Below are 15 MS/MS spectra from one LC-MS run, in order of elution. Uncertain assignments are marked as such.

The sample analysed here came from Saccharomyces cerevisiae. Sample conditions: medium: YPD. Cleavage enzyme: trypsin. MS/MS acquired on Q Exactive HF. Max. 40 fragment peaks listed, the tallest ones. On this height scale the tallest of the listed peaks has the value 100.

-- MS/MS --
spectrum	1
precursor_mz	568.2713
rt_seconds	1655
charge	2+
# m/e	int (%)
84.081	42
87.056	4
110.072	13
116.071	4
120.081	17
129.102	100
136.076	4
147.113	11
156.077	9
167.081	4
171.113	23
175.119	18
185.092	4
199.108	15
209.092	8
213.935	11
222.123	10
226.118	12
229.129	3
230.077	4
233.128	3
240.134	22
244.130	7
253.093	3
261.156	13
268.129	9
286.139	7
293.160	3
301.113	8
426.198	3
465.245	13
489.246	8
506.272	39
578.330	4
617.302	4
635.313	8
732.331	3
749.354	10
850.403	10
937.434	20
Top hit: TPSTNEPYAR
Estimated confidence: high
Alternatives: none close
Modifications: none
Organism: Saccharomyces cerevisiae
Peak annotations:
| m/z | ion |
|---|---|
| 175.119 | y1 |
| 506.272 | y4 |
| 635.313 | y5 |
| 749.354 | y6 |
| 850.403 | y7 |
| 937.434 | y8 |
| 199.108 | b2 |
| 286.139 | b3 |
| 229.129 | y2-NH3 |
| 489.246 | y4-NH3 |
| 617.302 | y5-H2O |
| 732.331 | y6-NH3 |
| 268.129 | b3-H2O |
| 171.113 | a2 |
| 87.056 | Imm-N |
| 136.076 | Imm-Y |

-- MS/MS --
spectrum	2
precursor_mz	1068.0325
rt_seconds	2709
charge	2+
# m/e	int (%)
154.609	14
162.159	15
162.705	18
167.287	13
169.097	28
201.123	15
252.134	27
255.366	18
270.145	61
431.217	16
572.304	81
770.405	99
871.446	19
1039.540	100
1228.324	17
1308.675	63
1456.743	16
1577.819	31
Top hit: GGSSPATPATPATPATPTPSSGPK
Estimated confidence: fairly high
Alternatives: none close
Modifications: none
Organism: Saccharomyces cerevisiae
Peak annotations:
| m/z | ion |
|---|---|
| 572.304 | y6 |
| 770.405 | y8 |
| 871.446 | y9 |
| 1039.540 | y11 |
| 1308.675 | y14 |
| 1577.819 | y17 |
| 169.097 | internal PA |
| 252.134 | internal PAT-H2O |
| 270.145 | internal PAT |

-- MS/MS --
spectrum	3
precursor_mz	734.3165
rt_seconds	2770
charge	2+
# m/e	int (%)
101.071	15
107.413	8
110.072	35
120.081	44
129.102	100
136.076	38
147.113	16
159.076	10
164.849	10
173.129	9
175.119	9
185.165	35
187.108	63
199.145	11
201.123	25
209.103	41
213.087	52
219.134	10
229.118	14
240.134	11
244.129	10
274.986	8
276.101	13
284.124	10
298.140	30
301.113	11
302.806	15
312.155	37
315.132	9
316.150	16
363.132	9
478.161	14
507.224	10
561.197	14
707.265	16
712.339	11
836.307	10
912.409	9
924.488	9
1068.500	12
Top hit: M[Oxidation]QSDTQEANDIVT
Estimated confidence: fairly high
Alternatives: none close
Modifications: oxidation on M1
Peak annotations:
| m/z | ion |
|---|---|
| 219.134 | y2 |
| 276.101 | b2 |
| 363.132 | b3 |
| 478.161 | b4 |
| 707.265 | b6 |
| 836.307 | b7 |
| 201.123 | y2-H2O |
| 561.197 | b5-H2O |
| 101.071 | Imm-Q |

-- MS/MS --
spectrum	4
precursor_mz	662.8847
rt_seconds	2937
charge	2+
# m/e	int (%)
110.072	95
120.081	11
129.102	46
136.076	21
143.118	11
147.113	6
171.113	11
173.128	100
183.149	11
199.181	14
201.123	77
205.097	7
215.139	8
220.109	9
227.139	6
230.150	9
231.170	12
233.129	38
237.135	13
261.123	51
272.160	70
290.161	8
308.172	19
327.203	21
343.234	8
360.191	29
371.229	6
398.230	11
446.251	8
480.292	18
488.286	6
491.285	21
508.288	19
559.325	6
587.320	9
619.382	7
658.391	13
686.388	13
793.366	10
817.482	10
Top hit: SIAVHPTKPYVL
Estimated confidence: high
Alternatives: none close
Modifications: none
Organism: Saccharomyces cerevisiae
Peak annotations:
| m/z | ion |
|---|---|
| 231.170 | y2 |
| 491.285 | y4 |
| 619.382 | y5 |
| 817.482 | y7 |
| 201.123 | b2 |
| 272.160 | b3 |
| 371.229 | b4 |
| 508.288 | b5 |
| 173.128 | a2 |
| 343.234 | a4 |
| 480.292 | a5 |
| 143.118 | internal AV-CO |
| 171.113 | internal AV |
| 230.150 | internal TK |
| 233.129 | internal PY-CO |
| 237.135 | internal VH |
| 261.123 | internal PY |
| 308.172 | internal AVH |
| 327.203 | internal PTK |
| 360.191 | internal PYV |
| 488.286 | internal KPYV |
| 587.320 | internal PTKPY |
| 686.388 | internal PTKPYV |
| 110.072 | Imm-H |
| 136.076 | Imm-Y |

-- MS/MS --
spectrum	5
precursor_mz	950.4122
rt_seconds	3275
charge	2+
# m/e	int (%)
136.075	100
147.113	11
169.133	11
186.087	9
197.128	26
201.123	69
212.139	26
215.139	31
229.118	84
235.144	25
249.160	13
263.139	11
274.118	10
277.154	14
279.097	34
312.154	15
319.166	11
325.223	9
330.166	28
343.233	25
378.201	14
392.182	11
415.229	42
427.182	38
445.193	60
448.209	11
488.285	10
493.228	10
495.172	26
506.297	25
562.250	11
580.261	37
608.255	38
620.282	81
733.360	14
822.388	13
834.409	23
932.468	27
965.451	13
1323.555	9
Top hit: YVGQEDNEMTIPTC[Carbamidomethyl]SR
Estimated confidence: fairly high
Alternatives: none close
Modifications: carbamidomethylation on C14
Organism: Saccharomyces cerevisiae
Peak annotations:
| m/z | ion |
|---|---|
| 620.282 | y5 |
| 733.360 | y6 |
| 834.409 | y7 |
| 965.451 | y8 |
| 1323.555 | y11 |
| 263.139 | b2 |
| 235.144 | a2 |
| 136.075 | Imm-Y |

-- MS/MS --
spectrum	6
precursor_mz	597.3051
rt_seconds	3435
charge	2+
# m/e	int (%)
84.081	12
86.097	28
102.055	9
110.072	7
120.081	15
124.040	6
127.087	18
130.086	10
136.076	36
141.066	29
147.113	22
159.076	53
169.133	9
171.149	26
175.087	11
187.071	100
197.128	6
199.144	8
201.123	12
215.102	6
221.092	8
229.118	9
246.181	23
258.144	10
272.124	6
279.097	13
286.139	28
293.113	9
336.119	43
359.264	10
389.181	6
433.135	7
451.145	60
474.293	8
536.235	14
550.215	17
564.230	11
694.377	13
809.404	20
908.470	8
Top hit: GEVVDGYDIVK
Estimated confidence: high
Alternatives: none close
Modifications: none
Organism: Saccharomyces cerevisiae
Peak annotations:
| m/z | ion |
|---|---|
| 147.113 | y1 |
| 246.181 | y2 |
| 359.264 | y3 |
| 474.293 | y4 |
| 694.377 | y6 |
| 809.404 | y7 |
| 908.470 | y8 |
| 187.071 | b2 |
| 286.139 | b3 |
| 130.086 | y1-NH3 |
| 159.076 | a2 |
| 258.144 | a3 |
| 171.149 | internal VV-CO |
| 199.144 | internal VV |
| 201.123 | internal EV-CO |
| 215.102 | internal VD |
| 221.092 | internal GY |
| 229.118 | internal EV |
| 272.124 | internal VDG |
| 279.097 | internal YD |
| 336.119 | internal DGY |
| 451.145 | internal DGYD |
| 84.081 | Imm-K-NH3 |
| 86.097 | Imm-L/I |
| 102.055 | Imm-E |
| 136.076 | Imm-Y |

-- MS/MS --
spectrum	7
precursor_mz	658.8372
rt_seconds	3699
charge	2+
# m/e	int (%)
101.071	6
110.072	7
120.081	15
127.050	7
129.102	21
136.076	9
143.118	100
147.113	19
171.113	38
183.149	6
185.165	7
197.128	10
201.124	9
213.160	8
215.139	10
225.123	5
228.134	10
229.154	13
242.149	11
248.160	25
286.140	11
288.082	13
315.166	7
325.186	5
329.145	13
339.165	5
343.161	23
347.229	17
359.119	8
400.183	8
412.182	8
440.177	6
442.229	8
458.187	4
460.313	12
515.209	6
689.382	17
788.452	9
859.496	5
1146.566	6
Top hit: GLGDDAVNDIVTK
Estimated confidence: high
Alternatives: none close
Modifications: none
Organism: Saccharomyces cerevisiae
Peak annotations:
| m/z | ion |
|---|---|
| 147.113 | y1 |
| 248.160 | y2 |
| 347.229 | y3 |
| 460.313 | y4 |
| 689.382 | y6 |
| 788.452 | y7 |
| 859.496 | y8 |
| 1146.566 | y11 |
| 171.113 | b2 |
| 228.134 | b3 |
| 343.161 | b4 |
| 458.187 | b5 |
| 129.102 | y1-H2O |
| 440.177 | b5-H2O |
| 143.118 | a2 |
| 315.166 | a4 |
| 185.165 | internal IV-CO |
| 201.124 | internal VT |
| 213.160 | internal IV |
| 286.140 | internal LGD |
| 288.082 | internal GDD |
| 329.145 | internal VND |
| 359.119 | internal GDDA |
| 400.183 | internal DAVN |
| 442.229 | internal VNDI |

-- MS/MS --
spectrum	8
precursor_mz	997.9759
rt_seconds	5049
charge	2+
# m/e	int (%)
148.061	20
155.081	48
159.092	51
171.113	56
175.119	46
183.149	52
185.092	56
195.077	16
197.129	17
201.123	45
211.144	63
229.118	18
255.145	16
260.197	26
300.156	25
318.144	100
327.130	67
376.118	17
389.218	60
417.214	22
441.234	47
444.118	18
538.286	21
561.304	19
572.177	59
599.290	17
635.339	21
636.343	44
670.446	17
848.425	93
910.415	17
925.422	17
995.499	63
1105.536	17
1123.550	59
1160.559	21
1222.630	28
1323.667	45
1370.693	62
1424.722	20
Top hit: SPNPNDPLANDVAEDWIK
Estimated confidence: medium
Alternatives: none close
Peak annotations:
| m/z | ion |
|---|---|
| 260.197 | y2 |
| 561.304 | y4 |
| 1160.559 | y10 |
| 1370.693 | y12 |
| 185.092 | b2 |
| 159.092 | Imm-W |

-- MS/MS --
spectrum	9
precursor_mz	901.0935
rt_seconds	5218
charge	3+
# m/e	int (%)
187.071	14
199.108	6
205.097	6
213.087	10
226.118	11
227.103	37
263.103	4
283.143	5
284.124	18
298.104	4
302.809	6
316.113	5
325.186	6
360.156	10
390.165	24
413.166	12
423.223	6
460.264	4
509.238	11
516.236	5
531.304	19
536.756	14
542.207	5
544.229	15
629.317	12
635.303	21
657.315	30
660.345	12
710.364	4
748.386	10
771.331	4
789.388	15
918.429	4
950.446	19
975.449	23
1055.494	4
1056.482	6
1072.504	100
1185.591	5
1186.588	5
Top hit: GWYHIPQVGEEGYIPGEEEAWVR
Estimated confidence: fairly high
Alternatives: none close
Modifications: none
Organism: Saccharomyces cerevisiae
Peak annotations:
| m/z | ion |
|---|---|
| 460.264 | y3 |
| 531.304 | y4 |
| 660.345 | y5 |
| 789.388 | y6 |
| 918.429 | y7 |
| 975.449 | y8 |
| 1072.504 | y9 |
| 536.756 | y9²⁺ |
| 1185.591 | y10 |
| 544.229 | b4 |
| 657.315 | b5 |
| 516.236 | a4 |
| 629.317 | a5 |
| 187.071 | internal GE |
| 226.118 | internal PQ |
| 284.124 | internal PGE |
| 298.104 | internal GEE-H2O |
| 316.113 | internal GEE |
| 325.186 | internal PQV |
| 413.166 | internal PGEE |
| 542.207 | internal PGEEE |
| 1186.588 | y10 iso1 |

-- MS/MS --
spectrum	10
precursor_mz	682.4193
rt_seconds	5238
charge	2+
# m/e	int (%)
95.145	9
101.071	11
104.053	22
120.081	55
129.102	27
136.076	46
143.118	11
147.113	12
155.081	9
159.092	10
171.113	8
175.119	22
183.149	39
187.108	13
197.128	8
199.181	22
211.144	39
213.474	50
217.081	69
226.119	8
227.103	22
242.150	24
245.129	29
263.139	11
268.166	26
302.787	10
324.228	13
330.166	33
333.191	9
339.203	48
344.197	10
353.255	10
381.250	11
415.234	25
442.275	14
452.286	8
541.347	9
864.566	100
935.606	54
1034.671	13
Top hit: SEIVAPLLVGPIR
Estimated confidence: high
Alternatives: none close
Modifications: none
Organism: Saccharomyces cerevisiae
Peak annotations:
| m/z | ion |
|---|---|
| 175.119 | y1 |
| 442.275 | y4 |
| 541.347 | y5 |
| 864.566 | y8 |
| 935.606 | y9 |
| 1034.671 | y10 |
| 217.081 | b2 |
| 330.166 | b3 |
| 268.166 | internal VAP |
| 324.228 | internal PLL |
| 381.250 | internal IVAP |

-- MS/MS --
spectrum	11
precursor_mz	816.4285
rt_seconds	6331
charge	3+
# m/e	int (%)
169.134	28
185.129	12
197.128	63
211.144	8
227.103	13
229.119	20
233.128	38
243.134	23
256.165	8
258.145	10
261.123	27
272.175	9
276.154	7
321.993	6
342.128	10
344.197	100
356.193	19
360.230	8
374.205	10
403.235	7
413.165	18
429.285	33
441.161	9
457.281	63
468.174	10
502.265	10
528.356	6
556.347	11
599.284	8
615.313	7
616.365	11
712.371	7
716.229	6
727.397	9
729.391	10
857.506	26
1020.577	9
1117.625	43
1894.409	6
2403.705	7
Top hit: LAAFIETPEDGSVPYLQNLIEK
Estimated confidence: fairly high
Alternatives: none close
Modifications: none
Organism: Saccharomyces cerevisiae
Peak annotations:
| m/z | ion |
|---|---|
| 276.154 | y2 |
| 616.365 | y5 |
| 857.506 | y7 |
| 1020.577 | y8 |
| 1117.625 | y9 |
| 185.129 | b2 |
| 256.165 | b3 |
| 403.235 | b4 |
| 258.145 | y2-H2O |
| 727.397 | y6-NH3 |
| 729.391 | y13-H2O²⁺ |
| 342.128 | internal PED |
| 356.193 | internal LQN |
| 374.205 | internal PYL |
| 502.265 | internal PYLQ |

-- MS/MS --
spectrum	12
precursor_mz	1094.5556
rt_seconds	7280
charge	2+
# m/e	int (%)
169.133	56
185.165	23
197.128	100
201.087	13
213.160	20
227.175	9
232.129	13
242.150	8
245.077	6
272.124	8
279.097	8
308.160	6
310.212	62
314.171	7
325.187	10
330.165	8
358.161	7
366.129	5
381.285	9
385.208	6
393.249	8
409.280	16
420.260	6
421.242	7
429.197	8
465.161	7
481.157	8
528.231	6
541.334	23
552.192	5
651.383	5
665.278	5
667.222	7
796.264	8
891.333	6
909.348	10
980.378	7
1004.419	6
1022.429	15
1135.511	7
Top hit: LISDYDADELAEALQPVIVN
Estimated confidence: fairly high
Alternatives: none close
Modifications: none
Organism: Saccharomyces cerevisiae
Peak annotations:
| m/z | ion |
|---|---|
| 232.129 | y2 |
| 541.334 | y5 |
| 227.175 | b2 |
| 1022.429 | b9 |
| 1135.511 | b10 |
| 1004.419 | b9-H2O |

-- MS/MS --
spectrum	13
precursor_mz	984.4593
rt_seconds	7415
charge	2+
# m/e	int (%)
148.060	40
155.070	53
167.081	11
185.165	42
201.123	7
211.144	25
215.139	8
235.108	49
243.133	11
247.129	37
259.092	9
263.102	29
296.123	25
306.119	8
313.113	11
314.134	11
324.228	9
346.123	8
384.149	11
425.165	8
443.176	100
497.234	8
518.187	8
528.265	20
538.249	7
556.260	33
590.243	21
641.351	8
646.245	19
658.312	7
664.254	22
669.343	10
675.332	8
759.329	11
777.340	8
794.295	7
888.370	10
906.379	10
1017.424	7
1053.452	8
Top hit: DFDGTGALEFPSEEILVE
Estimated confidence: fairly high
Alternatives: none close
Modifications: none
Organism: Saccharomyces cerevisiae
Peak annotations:
| m/z | ion |
|---|---|
| 148.060 | y1 |
| 247.129 | y2 |
| 263.102 | b2 |
| 664.254 | b7 |
| 777.340 | b8 |
| 906.379 | b9 |
| 1053.452 | b10 |
| 518.187 | b5-H2O |
| 646.245 | b7-H2O |
| 759.329 | b8-H2O |
| 888.370 | b9-H2O |
| 235.108 | a2 |
| 296.123 | internal PSE-H2O |
| 314.134 | internal PSE |
| 346.123 | internal SEE |
| 443.176 | internal PSEE |
| 556.260 | internal PSEEI |
| 669.343 | internal PSEEIL |

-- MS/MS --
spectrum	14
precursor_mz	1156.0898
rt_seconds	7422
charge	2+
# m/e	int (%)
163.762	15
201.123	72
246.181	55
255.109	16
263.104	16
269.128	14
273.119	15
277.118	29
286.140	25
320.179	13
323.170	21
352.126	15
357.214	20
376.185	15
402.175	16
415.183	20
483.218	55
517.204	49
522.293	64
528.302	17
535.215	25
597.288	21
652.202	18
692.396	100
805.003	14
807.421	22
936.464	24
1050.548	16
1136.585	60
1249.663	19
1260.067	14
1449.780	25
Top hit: DLGGGTFDVSLLSIEDGIFEVK
Estimated confidence: fairly high
Alternatives: none close
Modifications: none
Peak annotations:
| m/z | ion |
|---|---|
| 246.181 | y2 |
| 522.293 | y4 |
| 692.396 | y6 |
| 807.421 | y7 |
| 936.464 | y8 |
| 1136.585 | y10 |
| 1249.663 | y11 |
| 1449.780 | y13 |
| 286.140 | b3 |
| 357.214 | y3-H2O |
| 483.218 | b6-H2O |
| 201.123 | a2 |
| 263.104 | internal FD |
| 273.119 | internal GGGT |
| 277.118 | internal FE |
| 376.185 | internal FEV |
| 415.183 | internal IEDG |

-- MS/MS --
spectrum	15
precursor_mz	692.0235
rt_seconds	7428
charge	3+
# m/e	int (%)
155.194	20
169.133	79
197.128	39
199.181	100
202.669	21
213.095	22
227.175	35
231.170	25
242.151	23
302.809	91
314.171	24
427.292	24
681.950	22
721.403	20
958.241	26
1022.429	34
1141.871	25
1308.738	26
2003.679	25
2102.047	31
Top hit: LISDYDADELAEALQPVIV
Estimated confidence: low
Alternatives: none close
Peak annotations:
| m/z | ion |
|---|---|
| 231.170 | y2 |
| 427.292 | y4 |
| 227.175 | b2 |
| 1022.429 | b9 |
| 199.181 | a2 |
| 314.171 | internal ELA |